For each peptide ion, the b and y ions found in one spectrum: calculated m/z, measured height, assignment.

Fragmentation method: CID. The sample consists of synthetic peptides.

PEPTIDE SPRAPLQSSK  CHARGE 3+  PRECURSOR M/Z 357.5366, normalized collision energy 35
147.11 4 y1
225.12 12 y4^2+
234.14 8 y2
255.15 50 b5^2+
281.66 12 y5^2+
311.69 83 b6^2+
321.18 71 y3
330.19 12 y6^2+
341.19 8 b3
375.72 58 b7^2+
412.23 21 b4
443.76 25 y8^2+
449.24 100 y4
492.29 21 y9^2+
562.32 8 y5
622.37 12 b6

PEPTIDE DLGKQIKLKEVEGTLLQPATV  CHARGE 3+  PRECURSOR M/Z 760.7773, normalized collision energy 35
387.22 9 y4
515.28 1 y5
691.41 2 b12^2+
826.98 5 b15^2+
883.52 12 b16^2+
947.55 100 b17^2+
1031.60 20 b19^2+
1082.12 2 b20^2+

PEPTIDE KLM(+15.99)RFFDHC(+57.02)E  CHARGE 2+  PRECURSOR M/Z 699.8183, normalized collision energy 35
308.09 27 y2
427.66 3 y6^2+
445.15 80 y3
505.71 5 y7^2+
545.32 4 b4
546.28 19 b8^2+
560.18 14 y4
579.23 5 y8^2+
626.29 52 b9^2+
635.77 33 y9^2+
692.39 18 b5
707.25 2 y5
839.46 12 b6
854.31 3 y6
954.49 100 b7
1010.41 5 y7
1091.55 22 b8
1157.45 3 y8
1270.53 3 y9

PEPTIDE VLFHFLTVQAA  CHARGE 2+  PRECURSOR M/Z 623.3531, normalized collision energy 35
289.15 13 y3
388.22 4 y4
429.75 1 b7^2+
443.74 1 y8^2+
479.28 4 b8^2+
489.27 10 y5
497.29 2 b4
517.28 2 y9^2+
543.31 34 b9^2+
573.82 4 y10^2+
578.83 100 b10^2+
602.35 11 y6
644.36 2 b5
749.42 3 y7
757.44 17 b6
858.49 11 b7
957.56 43 b8
1033.55 2 y9
1085.61 20 b9

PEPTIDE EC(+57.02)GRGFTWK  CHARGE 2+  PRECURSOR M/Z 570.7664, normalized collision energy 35
290.08 2 b2
333.19 24 y2
397.72 1 y6^2+
426.23 3 y7^2+
434.24 15 y3
497.71 9 b8^2+
503.20 7 b4
506.25 100 y8^2+
560.22 3 b5
581.31 3 y4
638.33 13 y5
707.29 18 b6
808.34 40 b7
851.45 17 y7
994.42 71 b8
1011.48 2 y8

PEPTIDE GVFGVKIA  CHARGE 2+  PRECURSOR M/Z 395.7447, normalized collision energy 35
157.10 23 b2
203.14 8 y2
294.68 2 b6^2+
304.17 18 b3
317.70 100 y6^2+
331.23 14 y3
351.22 6 b7^2+
361.19 7 b4
367.23 4 y7^2+
430.30 9 y4
460.26 17 b5
487.32 40 y5
588.35 12 b6
634.39 88 y6
701.43 27 b7

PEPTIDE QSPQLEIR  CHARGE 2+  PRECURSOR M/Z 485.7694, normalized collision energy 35
175.12 30 y1
216.10 15 b2
288.20 65 y2
378.22 100 y6^2+
417.25 55 y3
421.74 5 y7^2+
530.33 30 y4
755.44 45 y6

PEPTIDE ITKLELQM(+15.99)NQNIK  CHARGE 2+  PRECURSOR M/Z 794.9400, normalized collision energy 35
343.23 3 b3
374.24 4 y3
456.32 10 b4
502.30 3 y4
567.28 4 y9^2+
585.36 12 b5
608.32 2 b10^2+
616.34 10 y5
665.35 5 b11^2+
687.87 24 y11^2+
698.44 13 b6
721.89 11 b12^2+
738.40 7 y12^2+
763.38 100 y6
826.50 6 b7
891.44 14 y7
973.54 5 b8
1004.52 22 y8
1087.58 3 b9
1133.56 24 y9
1215.64 4 b10
1246.65 14 y10
1329.68 4 b11
1374.74 2 y11
1442.77 6 b12

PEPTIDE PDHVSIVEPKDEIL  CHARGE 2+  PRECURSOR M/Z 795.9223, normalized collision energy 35
350.15 5 b3
449.21 8 b4
471.76 1 y8^2+
536.25 5 b5
609.31 4 b11^2+
617.35 2 y5
621.35 1 y11^2+
649.33 12 b6
673.83 17 b12^2+
689.88 26 y12^2+
714.40 39 y6
730.38 100 b13^2+
747.40 7 y13^2+
748.40 27 b7
843.45 17 y7
877.44 37 b8
942.51 23 y8
974.49 1 b9
1055.60 8 y9
1102.59 3 b10
1142.63 19 y10
1217.62 3 b11
1241.70 4 y11
1346.66 2 b12

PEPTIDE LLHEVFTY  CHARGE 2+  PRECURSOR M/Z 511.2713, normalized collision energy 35
182.08 54 y1
283.13 35 y2
364.23 3 b3
398.19 2 y6^2+
420.73 100 b7^2+
430.20 12 y3
493.28 17 b4
529.27 2 y4
592.35 21 b5
739.41 47 b6
795.37 2 y6
840.46 90 b7